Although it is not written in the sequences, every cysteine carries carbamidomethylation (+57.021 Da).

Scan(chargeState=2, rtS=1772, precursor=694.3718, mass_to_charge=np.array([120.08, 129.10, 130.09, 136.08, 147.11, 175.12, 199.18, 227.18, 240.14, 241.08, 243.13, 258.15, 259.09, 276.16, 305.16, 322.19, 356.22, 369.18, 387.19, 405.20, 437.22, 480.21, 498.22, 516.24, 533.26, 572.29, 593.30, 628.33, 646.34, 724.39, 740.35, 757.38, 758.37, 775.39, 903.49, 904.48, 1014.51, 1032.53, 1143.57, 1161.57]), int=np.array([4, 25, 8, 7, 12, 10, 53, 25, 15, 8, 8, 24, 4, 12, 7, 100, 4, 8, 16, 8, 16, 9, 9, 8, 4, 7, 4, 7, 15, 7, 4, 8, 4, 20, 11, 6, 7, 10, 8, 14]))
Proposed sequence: LLQ(deam)EKELQEEK
ID confidence: 99%
Modifications: deamidation on Q3; Molecular formula: C60H102N14O23; Calculated mass: 1386.7242 Da; Share of listed intensity explained: 62%; Species: Homo sapiens; Residues the ladder does not order: none
Assignments:
a2 199.18
b2 227.18
y1-H2O 129.10
y2-H2O 258.15
y6 775.39
y3-H2O 387.19
y5 646.34
y9 1161.57
y1 147.11
y2 276.16
y7 903.49
y8 1032.53
internal LQ(deam) 243.13
y1-NH3 130.09
y6-H2O 757.38
y4-NH3 516.24
y9-H2O 1143.57
internal Q(deam)E-H2O 241.08
y3 405.20
y5-H2O 628.33
b6-H2O 724.39
y9-H2O²⁺ 572.29
y8-H2O 1014.51
internal Q(deam)E 259.09
y4 533.26
b3 356.22

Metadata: The sample was taken from Homo sapiens. Digestion enzyme: trypsin. Tandem mass spectra were obtained by HCD.